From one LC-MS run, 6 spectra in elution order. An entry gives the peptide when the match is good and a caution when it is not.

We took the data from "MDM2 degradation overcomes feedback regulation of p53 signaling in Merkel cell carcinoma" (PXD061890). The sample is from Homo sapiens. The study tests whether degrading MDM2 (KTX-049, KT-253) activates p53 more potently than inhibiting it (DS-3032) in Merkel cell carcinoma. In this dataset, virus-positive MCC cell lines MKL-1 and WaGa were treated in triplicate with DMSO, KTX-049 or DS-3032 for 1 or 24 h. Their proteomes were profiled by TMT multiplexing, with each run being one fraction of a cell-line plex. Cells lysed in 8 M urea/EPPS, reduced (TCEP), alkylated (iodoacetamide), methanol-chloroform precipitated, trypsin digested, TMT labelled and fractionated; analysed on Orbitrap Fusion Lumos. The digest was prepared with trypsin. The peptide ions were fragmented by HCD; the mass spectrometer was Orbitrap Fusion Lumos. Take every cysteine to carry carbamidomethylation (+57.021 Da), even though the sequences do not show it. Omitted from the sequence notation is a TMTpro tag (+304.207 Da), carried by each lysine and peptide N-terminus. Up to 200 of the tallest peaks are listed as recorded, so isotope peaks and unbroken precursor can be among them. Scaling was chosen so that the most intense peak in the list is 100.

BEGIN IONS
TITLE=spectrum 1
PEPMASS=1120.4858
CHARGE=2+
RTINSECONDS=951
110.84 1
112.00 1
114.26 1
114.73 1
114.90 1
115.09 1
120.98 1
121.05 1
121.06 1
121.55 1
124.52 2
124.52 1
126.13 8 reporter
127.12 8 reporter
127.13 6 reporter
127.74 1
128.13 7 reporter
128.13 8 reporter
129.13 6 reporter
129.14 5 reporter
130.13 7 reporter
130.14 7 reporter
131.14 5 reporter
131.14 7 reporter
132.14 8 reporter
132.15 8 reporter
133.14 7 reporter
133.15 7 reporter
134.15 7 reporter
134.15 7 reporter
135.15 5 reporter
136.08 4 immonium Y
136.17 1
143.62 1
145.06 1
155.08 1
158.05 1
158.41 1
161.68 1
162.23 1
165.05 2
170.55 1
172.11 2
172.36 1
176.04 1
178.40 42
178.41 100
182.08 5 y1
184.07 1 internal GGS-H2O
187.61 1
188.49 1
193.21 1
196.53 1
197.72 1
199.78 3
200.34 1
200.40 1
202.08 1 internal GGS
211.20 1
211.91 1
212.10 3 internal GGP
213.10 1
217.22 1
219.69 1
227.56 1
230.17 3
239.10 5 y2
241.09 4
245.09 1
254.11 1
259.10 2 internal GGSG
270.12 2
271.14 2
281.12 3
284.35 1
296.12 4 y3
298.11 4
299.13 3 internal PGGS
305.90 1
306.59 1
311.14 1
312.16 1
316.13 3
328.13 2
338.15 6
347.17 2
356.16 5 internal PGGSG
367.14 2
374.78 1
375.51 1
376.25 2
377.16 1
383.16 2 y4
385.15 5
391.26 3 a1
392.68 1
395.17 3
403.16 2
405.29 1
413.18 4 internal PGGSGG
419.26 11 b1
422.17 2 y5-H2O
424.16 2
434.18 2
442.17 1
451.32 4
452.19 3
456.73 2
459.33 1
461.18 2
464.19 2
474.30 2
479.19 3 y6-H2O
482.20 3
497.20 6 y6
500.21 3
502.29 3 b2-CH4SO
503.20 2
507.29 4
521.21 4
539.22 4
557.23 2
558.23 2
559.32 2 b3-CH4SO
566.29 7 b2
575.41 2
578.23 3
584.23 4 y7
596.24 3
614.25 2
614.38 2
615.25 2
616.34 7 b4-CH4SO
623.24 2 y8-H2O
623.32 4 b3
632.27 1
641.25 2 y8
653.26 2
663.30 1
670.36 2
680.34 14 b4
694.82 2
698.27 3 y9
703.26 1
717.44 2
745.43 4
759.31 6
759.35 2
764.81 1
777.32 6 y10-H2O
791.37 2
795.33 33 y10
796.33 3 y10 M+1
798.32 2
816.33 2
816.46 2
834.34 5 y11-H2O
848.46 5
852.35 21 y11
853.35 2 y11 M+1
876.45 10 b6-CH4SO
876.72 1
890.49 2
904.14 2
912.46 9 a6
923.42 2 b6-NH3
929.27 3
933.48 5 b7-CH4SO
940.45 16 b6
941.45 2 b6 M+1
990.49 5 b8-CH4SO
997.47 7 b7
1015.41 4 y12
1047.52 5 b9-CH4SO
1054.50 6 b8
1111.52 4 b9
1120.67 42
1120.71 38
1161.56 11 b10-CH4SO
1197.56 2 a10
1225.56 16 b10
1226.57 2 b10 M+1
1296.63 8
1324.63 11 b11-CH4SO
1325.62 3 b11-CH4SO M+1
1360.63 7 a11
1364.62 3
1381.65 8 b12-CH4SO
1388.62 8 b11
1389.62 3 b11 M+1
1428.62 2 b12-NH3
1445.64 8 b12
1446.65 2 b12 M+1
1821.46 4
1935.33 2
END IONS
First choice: NM[+15.9949]GGPYGGGNYGPGGSGGSGGY, secure
Calculated monoisotopic mass: 2238.9561 Da
Explained intensity: 51%
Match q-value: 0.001

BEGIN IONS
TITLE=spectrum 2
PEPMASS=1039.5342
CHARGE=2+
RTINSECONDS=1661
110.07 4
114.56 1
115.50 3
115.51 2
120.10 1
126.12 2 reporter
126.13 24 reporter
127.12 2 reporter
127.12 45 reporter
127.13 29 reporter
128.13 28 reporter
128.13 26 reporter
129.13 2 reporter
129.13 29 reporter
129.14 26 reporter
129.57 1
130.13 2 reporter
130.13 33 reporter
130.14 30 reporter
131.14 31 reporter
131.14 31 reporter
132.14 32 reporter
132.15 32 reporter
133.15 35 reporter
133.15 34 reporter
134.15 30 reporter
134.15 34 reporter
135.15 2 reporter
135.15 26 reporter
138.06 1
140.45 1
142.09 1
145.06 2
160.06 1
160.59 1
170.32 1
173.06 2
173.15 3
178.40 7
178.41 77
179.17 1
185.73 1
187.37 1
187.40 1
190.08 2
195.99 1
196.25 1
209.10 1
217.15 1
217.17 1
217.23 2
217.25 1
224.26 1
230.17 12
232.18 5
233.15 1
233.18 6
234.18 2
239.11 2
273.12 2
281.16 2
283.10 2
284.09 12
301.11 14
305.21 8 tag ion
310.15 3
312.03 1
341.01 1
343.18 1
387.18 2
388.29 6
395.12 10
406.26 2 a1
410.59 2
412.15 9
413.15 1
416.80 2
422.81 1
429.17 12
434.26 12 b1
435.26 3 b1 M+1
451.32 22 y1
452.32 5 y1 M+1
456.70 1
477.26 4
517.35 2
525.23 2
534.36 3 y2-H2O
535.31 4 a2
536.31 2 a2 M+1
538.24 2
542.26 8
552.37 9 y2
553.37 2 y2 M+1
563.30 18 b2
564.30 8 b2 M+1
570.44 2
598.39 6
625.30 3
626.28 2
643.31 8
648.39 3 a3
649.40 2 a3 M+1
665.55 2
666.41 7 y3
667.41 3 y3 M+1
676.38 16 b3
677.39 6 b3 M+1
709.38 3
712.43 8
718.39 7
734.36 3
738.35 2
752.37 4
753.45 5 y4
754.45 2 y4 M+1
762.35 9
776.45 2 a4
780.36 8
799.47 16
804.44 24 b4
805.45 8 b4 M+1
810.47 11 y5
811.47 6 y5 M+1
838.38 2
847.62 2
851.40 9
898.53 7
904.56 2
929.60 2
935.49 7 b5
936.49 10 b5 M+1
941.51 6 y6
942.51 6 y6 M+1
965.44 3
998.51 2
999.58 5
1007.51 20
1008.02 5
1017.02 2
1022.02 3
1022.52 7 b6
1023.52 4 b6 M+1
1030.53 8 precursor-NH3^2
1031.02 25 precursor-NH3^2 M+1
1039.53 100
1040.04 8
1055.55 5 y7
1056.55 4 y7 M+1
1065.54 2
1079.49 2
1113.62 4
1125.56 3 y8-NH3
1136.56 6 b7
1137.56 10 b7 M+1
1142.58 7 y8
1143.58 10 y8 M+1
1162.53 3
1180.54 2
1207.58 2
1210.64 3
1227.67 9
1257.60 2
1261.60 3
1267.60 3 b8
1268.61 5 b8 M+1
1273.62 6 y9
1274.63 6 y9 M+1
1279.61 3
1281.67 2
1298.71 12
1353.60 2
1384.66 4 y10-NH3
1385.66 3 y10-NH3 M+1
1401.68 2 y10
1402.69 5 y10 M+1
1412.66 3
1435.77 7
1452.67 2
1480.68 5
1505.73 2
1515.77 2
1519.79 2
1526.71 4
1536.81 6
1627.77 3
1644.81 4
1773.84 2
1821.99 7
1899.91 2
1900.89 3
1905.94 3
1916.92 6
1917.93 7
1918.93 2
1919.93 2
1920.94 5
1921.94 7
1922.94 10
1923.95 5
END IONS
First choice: EEIQMSNMGSNTK with an M+1 precursor, secure
Calculated monoisotopic mass: 2076.0477 Da
Explained intensity: 58%
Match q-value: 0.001

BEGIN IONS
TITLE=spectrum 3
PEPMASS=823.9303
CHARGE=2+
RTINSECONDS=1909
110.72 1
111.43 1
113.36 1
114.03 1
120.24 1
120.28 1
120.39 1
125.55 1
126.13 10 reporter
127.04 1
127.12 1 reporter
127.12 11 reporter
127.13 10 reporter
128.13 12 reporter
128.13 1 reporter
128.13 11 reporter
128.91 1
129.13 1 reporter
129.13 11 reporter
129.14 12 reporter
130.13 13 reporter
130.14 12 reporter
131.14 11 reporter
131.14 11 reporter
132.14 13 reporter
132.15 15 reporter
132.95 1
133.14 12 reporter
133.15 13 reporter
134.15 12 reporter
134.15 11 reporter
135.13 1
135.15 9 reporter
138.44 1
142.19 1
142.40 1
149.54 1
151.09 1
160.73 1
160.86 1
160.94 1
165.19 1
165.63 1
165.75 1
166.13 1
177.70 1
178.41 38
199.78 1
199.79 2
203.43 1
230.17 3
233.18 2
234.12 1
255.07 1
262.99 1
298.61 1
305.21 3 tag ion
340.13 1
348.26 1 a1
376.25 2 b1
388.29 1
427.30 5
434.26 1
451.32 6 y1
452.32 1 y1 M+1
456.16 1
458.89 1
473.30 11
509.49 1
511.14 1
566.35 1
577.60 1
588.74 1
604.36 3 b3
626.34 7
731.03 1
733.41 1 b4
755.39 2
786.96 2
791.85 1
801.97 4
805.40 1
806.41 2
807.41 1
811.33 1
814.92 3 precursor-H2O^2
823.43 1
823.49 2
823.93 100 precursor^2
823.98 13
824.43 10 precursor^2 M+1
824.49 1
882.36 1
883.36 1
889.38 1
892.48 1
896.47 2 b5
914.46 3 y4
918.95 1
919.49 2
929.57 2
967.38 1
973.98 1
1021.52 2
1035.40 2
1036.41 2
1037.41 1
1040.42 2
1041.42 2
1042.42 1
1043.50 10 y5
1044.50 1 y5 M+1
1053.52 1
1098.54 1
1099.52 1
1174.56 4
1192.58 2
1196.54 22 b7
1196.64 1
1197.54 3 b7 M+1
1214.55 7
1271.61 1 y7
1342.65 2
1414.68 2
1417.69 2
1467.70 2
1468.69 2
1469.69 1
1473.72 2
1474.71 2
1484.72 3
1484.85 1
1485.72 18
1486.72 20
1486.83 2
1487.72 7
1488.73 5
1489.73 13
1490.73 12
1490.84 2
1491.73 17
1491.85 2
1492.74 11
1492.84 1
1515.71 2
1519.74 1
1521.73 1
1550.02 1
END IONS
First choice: ALDEYYDK with a sodium ion in place of a proton (+21.982 Da); the site is not settled, probable

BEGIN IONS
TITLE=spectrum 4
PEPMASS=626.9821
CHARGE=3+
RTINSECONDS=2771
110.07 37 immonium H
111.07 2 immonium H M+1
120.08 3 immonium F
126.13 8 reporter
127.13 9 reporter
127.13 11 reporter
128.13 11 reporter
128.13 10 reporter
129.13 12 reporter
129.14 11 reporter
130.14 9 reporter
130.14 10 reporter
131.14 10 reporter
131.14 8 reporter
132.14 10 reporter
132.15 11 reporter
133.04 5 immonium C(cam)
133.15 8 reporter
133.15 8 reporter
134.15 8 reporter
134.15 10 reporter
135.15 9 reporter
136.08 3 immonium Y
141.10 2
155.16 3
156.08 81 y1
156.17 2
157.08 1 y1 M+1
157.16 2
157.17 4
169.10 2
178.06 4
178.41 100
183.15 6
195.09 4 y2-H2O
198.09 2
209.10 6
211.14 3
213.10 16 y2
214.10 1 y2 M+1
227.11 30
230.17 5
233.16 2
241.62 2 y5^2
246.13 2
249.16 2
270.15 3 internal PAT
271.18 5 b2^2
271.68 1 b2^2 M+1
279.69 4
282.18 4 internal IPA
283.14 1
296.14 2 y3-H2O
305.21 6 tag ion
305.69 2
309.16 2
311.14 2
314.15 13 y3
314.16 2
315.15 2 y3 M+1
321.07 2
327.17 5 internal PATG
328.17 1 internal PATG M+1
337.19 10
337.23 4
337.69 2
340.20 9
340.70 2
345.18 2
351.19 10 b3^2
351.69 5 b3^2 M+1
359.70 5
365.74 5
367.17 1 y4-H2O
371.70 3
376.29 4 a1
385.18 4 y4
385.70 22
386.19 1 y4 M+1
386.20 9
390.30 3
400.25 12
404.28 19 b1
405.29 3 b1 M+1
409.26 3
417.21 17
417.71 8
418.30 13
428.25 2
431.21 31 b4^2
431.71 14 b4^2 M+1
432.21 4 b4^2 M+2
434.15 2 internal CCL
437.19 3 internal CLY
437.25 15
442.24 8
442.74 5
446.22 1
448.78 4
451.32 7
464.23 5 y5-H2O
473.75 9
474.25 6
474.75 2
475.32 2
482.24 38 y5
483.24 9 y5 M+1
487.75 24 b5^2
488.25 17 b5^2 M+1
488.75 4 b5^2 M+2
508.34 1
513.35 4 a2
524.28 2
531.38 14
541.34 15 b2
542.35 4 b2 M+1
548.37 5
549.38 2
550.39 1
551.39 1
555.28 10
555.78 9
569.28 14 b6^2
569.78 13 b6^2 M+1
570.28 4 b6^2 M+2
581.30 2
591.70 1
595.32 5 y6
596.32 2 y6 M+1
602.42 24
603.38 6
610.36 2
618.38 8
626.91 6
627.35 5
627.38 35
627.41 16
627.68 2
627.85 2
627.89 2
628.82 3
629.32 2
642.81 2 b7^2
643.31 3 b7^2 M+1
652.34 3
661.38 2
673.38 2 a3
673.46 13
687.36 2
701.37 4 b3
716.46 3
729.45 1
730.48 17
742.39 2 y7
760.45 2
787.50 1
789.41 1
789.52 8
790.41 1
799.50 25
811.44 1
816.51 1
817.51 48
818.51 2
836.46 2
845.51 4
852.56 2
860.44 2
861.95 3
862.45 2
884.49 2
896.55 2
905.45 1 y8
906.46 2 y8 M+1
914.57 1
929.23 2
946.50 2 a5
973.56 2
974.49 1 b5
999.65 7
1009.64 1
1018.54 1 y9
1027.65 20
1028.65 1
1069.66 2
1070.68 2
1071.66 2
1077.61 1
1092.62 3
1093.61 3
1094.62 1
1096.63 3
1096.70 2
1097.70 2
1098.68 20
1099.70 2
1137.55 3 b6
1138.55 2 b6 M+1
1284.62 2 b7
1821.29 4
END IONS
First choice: VHCCLYFIPATGH, secure
Calculated monoisotopic mass: 1877.9241 Da
Explained intensity: 46%
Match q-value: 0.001

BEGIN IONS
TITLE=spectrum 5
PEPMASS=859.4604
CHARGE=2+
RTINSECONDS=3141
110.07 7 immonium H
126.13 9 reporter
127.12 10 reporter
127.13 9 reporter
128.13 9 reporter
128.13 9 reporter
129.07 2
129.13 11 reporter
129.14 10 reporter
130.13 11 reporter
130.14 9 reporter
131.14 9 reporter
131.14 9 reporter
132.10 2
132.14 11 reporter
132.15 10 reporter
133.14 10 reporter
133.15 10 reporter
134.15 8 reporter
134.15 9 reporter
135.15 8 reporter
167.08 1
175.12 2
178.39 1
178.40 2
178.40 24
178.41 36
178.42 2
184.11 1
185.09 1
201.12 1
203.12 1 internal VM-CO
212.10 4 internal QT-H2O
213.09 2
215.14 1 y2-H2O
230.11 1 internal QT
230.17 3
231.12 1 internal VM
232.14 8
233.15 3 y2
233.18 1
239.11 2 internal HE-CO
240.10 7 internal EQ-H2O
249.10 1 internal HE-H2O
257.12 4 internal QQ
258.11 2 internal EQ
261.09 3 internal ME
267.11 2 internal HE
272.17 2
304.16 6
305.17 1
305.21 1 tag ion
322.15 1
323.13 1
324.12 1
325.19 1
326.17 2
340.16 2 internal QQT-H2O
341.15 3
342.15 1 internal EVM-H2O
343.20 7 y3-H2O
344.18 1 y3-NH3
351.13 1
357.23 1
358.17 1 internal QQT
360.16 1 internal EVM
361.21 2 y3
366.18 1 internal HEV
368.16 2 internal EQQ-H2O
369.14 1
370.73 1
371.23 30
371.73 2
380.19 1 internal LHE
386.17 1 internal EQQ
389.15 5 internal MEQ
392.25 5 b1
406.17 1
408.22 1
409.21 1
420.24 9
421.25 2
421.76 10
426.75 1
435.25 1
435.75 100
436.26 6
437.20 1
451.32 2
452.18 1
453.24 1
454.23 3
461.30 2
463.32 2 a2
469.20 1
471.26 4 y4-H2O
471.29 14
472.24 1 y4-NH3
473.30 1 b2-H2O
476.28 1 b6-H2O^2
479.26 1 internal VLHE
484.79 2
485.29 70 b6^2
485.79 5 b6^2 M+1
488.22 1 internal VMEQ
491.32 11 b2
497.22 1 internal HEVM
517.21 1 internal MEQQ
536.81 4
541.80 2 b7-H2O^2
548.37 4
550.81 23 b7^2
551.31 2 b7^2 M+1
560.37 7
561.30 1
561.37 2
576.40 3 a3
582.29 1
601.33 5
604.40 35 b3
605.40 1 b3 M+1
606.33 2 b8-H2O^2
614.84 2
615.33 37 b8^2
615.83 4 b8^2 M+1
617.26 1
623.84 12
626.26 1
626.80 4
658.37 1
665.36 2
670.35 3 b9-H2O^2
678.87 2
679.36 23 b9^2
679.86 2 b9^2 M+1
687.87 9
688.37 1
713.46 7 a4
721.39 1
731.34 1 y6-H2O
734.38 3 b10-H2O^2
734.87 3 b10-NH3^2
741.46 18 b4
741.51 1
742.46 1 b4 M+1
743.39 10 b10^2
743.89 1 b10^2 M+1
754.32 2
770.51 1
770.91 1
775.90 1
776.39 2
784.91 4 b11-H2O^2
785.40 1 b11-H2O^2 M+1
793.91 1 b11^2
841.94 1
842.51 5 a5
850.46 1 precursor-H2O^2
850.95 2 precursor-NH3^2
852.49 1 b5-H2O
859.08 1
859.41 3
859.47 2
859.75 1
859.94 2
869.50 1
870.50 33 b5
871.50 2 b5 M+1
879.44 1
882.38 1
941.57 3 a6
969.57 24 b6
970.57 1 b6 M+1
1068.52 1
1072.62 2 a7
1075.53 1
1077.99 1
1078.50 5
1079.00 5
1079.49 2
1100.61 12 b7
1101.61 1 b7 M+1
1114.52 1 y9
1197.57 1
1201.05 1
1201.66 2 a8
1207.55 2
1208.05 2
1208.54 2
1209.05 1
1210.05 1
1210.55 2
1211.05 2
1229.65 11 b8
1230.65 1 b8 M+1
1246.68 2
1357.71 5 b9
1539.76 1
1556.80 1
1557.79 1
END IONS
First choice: SVLHEVMEQQTL, secure
Calculated monoisotopic mass: 1716.9041 Da
Explained intensity: 61%
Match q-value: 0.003

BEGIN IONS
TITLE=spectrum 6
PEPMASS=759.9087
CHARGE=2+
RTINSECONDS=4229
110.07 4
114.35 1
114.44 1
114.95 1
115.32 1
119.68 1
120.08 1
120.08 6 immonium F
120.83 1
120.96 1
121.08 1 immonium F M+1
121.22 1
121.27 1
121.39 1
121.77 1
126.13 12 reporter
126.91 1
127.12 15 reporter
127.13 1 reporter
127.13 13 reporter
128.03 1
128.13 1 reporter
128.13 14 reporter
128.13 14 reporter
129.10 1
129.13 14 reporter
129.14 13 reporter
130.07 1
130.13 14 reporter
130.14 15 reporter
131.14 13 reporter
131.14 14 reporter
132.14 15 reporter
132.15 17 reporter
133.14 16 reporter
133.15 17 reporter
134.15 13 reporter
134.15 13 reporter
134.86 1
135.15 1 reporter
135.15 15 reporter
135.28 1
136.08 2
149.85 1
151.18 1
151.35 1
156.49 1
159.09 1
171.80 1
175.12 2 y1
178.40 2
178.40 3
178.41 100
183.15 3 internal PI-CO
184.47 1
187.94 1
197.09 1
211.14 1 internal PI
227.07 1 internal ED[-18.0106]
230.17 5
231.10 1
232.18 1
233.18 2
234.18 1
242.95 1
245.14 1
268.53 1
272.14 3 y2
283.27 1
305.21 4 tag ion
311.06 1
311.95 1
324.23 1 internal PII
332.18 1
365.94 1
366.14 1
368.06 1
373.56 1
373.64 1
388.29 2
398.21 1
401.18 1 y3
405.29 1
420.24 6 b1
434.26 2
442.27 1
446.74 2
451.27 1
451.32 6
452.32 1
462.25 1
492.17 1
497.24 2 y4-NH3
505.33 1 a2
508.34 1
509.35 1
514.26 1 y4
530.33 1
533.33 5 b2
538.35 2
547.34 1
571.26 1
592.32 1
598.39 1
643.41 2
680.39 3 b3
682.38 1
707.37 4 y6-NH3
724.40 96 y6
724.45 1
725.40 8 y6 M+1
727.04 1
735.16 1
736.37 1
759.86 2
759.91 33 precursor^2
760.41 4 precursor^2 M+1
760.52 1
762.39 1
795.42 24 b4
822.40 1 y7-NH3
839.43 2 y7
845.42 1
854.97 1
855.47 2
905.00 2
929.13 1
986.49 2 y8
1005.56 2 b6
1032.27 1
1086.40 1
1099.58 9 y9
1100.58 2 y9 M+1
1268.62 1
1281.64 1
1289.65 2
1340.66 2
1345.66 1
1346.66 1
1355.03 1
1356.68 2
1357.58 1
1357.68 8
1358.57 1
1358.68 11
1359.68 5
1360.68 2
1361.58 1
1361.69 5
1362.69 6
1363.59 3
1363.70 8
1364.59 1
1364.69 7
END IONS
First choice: DLFDPIIED[-18.0106]R, favoured; DLFDPIIE[-18.0106]DR, outside chance